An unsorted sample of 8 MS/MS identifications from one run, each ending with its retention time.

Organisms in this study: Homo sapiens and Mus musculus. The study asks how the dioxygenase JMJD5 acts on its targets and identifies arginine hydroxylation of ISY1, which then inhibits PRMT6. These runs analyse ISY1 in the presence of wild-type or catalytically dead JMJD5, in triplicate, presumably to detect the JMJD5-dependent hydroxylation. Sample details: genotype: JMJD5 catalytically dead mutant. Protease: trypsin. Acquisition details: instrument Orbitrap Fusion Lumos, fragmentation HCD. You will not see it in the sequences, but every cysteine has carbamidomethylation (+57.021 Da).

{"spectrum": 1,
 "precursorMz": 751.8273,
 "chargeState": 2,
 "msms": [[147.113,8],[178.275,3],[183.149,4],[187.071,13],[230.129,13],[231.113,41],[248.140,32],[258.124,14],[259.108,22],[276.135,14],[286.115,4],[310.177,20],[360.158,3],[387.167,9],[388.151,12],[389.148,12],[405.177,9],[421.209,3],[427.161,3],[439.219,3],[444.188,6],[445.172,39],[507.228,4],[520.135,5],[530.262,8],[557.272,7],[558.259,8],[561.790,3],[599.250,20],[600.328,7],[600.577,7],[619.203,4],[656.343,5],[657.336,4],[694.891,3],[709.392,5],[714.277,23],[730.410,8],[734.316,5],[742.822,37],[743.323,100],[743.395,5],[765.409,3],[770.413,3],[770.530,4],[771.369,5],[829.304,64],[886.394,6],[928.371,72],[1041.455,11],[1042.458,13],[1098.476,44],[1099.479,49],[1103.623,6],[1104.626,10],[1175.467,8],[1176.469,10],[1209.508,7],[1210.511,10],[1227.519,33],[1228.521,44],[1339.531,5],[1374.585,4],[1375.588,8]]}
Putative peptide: QFEGLVDDCEYK
Estimated confidence: 99%
Peak assignments: y1 147.113, y2 310.177, y3 439.219, y4 599.250, y5 714.277, y6 829.304, y7 928.371, y8 1041.455, y9 1098.476, y10 1227.519, y11 1374.585, b2 276.135, b3 405.177, y3-18 421.209, y10-18 1209.508, b2-18 258.124, b2-17 259.108, b3-18 387.167, b3-17 388.151, b4-18 444.188, b4-17 445.172, b5-18 557.272, b5-17 558.259, b6-18 656.343, b7-18 771.369, b8-18 886.394, b10-18 1175.467, a2 248.140, parent-18^2 742.822, int EG 187.071, int DDCE 520.135, y8 13C 1042.458, y9 13C 1099.479, b10-18 13C 1176.469, y10-18 13C 1210.511, y10 13C 1228.521
tR = 33.6 min

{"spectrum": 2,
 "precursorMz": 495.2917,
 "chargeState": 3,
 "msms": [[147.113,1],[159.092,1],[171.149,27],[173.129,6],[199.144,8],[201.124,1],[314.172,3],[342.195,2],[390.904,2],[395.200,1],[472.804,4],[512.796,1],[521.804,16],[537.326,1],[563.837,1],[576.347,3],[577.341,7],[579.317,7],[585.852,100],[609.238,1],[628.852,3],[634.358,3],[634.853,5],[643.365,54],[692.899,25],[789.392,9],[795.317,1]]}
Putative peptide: VVDPETGRTRLIK
Estimated confidence: 99%
Peak assignments: y1 147.113, y8^2 472.804, y9^2 537.326, y10^2 585.852, y10^3 390.904, y11^2 643.365, y12^2 692.899, b2 199.144, b3 314.172, y10-17^2 577.341, y11-18^2 634.358, y11-17^2 634.853, a2 171.149
tR = 24.2 min

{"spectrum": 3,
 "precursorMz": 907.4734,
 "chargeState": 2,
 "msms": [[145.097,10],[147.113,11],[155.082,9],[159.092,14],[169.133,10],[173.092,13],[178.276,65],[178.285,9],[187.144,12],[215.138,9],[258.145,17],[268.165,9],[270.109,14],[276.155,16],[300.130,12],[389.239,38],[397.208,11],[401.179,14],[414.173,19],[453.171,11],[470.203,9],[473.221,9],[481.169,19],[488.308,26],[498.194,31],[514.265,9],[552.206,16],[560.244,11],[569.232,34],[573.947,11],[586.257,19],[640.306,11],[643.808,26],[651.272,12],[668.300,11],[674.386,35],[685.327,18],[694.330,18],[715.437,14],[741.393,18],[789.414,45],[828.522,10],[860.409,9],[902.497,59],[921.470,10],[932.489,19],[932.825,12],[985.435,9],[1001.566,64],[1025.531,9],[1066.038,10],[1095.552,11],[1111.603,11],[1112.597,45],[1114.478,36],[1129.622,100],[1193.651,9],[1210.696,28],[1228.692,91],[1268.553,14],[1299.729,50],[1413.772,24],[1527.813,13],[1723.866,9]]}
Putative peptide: TANNNAVQVIDWVLEK
Estimated confidence: 99%
Peak assignments: y1 147.113, y2 276.155, y3 389.239, y4 488.308, y5 674.386, y6 789.414, y7 902.497, y8 1001.566, y9 1129.622, y10 1228.692, y11 1299.729, y12 1413.772, y13 1527.813, b2 173.092, b4 401.179, b6 586.257, b7 685.327, b10 1025.531, y2-18 258.145, y9-17 1112.597, b2-18 155.082, b3-17 270.109, b5-17 498.194, b6-17 569.232, b7-17 668.300, a2 145.097, int ANN 300.130, int ANNN 414.173, int VIDW 514.265, W immonium 159.092
tR = 51.8 min

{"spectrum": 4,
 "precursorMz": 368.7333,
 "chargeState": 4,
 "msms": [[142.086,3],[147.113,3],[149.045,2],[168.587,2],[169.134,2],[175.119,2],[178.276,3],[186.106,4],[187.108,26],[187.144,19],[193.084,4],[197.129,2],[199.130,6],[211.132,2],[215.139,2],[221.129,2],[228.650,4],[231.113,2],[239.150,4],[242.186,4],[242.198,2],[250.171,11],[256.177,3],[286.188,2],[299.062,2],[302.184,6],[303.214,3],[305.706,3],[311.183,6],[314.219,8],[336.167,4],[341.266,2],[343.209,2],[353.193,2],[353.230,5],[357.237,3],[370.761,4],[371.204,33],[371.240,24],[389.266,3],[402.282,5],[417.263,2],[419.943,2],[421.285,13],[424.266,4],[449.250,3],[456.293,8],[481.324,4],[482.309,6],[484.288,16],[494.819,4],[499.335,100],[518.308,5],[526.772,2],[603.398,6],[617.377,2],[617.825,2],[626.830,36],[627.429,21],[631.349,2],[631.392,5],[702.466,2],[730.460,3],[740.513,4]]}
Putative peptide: DVRIFTLKPVRK
Estimated confidence: 99%
Peak assignments: y1 147.113, y2 303.214, y3 402.282, y4 499.335, y4^2 250.171, y5 627.429, y5^2 314.219, y6 740.513, y6^2 370.761, y7^2 421.285, y8^2 494.819, y10^3 419.943, b3 371.204, b3^2 186.106, b4 484.288, y2-17 286.188, y4-18 481.324, y4-17 482.309, y5-17^2 305.706, b3-18 353.193, a2 187.108, a3 343.209, a4 456.293, int PV-28 169.134, int TL-28 187.144, int PV 197.129, int TL 215.139, int LK 242.186, int VR 256.177, int PVR 353.230, int RIF 417.263, int RIFT 518.308
tR = 30.7 min

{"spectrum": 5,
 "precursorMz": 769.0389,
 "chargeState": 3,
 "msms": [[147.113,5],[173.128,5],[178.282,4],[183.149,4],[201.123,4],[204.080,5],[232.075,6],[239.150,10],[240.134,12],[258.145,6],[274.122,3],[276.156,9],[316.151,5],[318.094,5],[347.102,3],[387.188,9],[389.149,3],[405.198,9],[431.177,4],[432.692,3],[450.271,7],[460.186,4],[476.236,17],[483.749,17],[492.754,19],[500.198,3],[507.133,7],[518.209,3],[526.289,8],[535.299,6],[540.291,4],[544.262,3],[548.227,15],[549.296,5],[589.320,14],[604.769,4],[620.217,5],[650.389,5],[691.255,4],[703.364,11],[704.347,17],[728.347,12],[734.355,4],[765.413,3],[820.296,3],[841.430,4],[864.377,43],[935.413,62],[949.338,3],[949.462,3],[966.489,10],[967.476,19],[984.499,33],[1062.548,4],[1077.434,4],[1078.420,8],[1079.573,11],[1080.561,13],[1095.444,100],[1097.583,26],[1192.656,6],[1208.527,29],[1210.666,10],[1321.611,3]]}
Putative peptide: QKPISIDSDLLCACDLAEEK
Estimated confidence: 99%
Peak assignments: y1 147.113, y2 276.156, y3 405.198, y4 476.236, y5 589.320, y6 704.347, y7 864.377, y7^2 432.692, y8 935.413, y9 1095.444, y9^2 548.227, y10 1208.527, y10^2 604.769, y11 1321.611, b9 984.499, b9^2 492.754, b10 1097.583, b10^2 549.296, b11 1210.666, y2-18 258.145, y3-18 387.188, y9-18 1077.434, y9-17 1078.420, b2-18 239.150, b2-17 240.134, b4-17 450.271, b6-17 650.389, b7-17 765.413, b9-18 966.489, b9-17 967.476, b9-18^2 483.749, b10-18 1079.573, b10-17 1080.561, b10-18^2 540.291, b11-18 1192.656, int IS-28 173.128, int IS 201.123, int CA-28 204.080, int CA 232.075, int LC 274.122, int SID 316.151, int DSD 318.094, int ACD 347.102, int CDL 389.149, int IDSD 431.177, int ACDL 460.186, int CACD 507.133, int PISID 526.289
tR = 41.2 min

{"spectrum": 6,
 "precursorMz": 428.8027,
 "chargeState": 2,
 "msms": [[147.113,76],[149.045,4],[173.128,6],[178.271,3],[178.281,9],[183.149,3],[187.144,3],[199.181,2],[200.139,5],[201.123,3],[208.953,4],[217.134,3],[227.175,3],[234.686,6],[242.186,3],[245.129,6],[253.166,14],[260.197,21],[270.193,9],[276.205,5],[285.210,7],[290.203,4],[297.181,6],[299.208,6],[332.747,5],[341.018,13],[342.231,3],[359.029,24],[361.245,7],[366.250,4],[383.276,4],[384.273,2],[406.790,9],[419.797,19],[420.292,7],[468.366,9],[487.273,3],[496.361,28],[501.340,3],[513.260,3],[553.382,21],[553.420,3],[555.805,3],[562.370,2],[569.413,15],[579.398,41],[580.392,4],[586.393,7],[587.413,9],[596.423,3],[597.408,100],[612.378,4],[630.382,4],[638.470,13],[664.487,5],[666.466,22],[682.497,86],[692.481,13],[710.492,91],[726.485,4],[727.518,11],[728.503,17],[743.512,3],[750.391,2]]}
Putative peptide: IRLLTLK
Estimated confidence: 99%
Peak assignments: y1 147.113, y2 260.197, y3 361.245, y5 587.413, y6 743.512, b2 270.193, b3 383.276, b4 496.361, b5 597.408, b5^2 299.208, b6 710.492, y2-18 242.186, y6-17 726.485, b2-17 253.166, b3-17 366.250, b5-18 579.398, b5-18^2 290.203, b6-18 692.481, a4 468.366, a5 569.413, a6 682.497, parent-18^2 419.797, parent-17^2 420.292, int LL-28 199.181, int LL 227.175
tR = 32.4 min

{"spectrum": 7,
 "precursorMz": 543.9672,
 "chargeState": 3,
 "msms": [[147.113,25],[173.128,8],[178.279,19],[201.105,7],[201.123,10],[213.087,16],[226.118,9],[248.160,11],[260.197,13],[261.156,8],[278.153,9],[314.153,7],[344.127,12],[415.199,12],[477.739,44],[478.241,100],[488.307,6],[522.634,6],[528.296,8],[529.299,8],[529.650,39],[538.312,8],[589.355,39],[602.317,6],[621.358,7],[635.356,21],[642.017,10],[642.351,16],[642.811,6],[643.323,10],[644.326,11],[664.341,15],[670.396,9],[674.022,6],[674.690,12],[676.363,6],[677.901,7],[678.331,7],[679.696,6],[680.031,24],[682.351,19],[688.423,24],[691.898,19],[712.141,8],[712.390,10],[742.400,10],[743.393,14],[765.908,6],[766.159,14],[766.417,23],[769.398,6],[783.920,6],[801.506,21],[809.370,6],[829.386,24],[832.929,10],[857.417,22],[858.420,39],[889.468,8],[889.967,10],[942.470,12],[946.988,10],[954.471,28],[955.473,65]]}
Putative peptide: TVHSGSLM(+15.99)LVTVELK
Estimated confidence: 99%
Peak assignments: y1 147.113, y2 260.197, y4 488.307, y5 589.355, y6 688.423, y7 801.506, b2 201.123, b7 682.351, b8 829.386, b8^2 415.199, b9 942.470, b14^2 742.400, b7-18 664.341, a2 173.128, parent-64^3 522.634
tR = 37.2 min

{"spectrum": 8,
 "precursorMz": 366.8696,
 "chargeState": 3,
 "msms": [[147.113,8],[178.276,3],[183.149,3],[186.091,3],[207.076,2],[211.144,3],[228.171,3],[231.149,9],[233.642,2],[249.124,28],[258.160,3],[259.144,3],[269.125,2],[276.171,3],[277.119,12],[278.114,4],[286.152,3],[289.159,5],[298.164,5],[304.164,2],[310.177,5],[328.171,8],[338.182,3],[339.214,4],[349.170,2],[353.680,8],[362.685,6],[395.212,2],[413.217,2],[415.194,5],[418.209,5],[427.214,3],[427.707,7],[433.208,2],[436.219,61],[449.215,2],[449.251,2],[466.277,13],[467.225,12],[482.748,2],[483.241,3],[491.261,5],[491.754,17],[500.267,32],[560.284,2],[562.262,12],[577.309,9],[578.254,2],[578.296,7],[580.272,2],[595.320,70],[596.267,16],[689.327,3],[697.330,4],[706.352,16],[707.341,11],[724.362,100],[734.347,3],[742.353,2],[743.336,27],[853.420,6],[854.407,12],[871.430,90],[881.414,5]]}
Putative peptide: VKFEERYK
Estimated confidence: 99%
Peak assignments: y1 147.113, y2 310.177, y3 466.277, y3^2 233.642, y4 595.320, y4^2 298.164, y5 724.362, y5^2 362.685, y6 871.430, y6^2 436.219, y7^2 500.267, b2 228.171, y3-17 449.251, y4-18 577.309, y4-17 578.296, y4-18^2 289.159, y5-18 706.352, y5-17 707.341, y5-18^2 353.680, y6-18 853.420, y6-17 854.407, y6-18^2 427.214, y6-17^2 427.707, y7-18^2 491.261, y7-17^2 491.754, b2-17 211.144, int FE-28 249.124, int KF 276.171, int FE 277.119, int ER 286.152, int EER 415.194, int ERY 449.215, int FEER 562.262, int EERY 578.254
tR = 19.2 min